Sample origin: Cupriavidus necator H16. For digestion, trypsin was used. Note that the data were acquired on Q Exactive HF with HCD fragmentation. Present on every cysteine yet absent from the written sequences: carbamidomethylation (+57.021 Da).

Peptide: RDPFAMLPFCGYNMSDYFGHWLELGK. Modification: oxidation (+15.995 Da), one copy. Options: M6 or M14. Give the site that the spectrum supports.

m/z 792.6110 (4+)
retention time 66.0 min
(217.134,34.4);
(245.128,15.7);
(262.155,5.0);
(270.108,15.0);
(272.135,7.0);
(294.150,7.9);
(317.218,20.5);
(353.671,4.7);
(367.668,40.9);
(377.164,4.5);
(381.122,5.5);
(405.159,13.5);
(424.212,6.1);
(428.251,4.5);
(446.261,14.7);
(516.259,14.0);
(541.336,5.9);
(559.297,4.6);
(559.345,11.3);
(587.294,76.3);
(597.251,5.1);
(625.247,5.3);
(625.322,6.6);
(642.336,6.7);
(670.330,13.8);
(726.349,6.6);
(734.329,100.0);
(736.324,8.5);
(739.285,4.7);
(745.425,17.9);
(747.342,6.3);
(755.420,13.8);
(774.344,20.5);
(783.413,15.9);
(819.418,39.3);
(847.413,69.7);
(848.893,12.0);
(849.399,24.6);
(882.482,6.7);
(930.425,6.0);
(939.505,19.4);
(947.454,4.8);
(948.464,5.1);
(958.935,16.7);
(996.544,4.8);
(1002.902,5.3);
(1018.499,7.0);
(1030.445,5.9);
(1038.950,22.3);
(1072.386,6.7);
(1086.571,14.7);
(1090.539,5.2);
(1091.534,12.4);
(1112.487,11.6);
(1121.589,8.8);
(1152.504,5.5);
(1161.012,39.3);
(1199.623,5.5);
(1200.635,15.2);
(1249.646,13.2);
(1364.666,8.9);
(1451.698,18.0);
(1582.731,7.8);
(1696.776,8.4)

Placement on M6 fits b6++ at 367.668, b6 at 734.329 and b7 at 847.413; placement on M14 does not. The site of modification is M6; the peptide is RDPFAM[+15.9949]LPFCGYNMSDYFGHWLELGK.

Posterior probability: 0.99
Interpreted peaks:
int PF-CO	217.13
int PF	245.13
b2	272.14
b5++	294.15
y3	317.22
b6++	367.67
int CGY	381.12
int PFC	405.16
b7++	424.21
y4-H2O	428.25
y4	446.26
b4	516.26
y5-H2O	541.34
a5	559.30
y5	559.35
b5	587.29
int PFCGY	625.25
y10++	625.32
b6-CH4SO	670.33
y12++	726.35
b6	734.33
b12++	736.32
int PFCGYN	739.29
y6	745.43
y19+++	774.34
b7-CH4SO	783.41
a7	819.42
b7	847.41
y14++	848.89
y7	882.48
y15++	930.43
y8	939.51
y16++	958.94
y17-NH3++	1030.45
y17++	1038.95
y9	1086.57
b9	1091.53
y18++	1112.49
y19-NH3++	1152.50
y19++	1161.01
y10	1249.65
y11	1364.67
y12	1451.70
y13	1582.73
y14	1696.78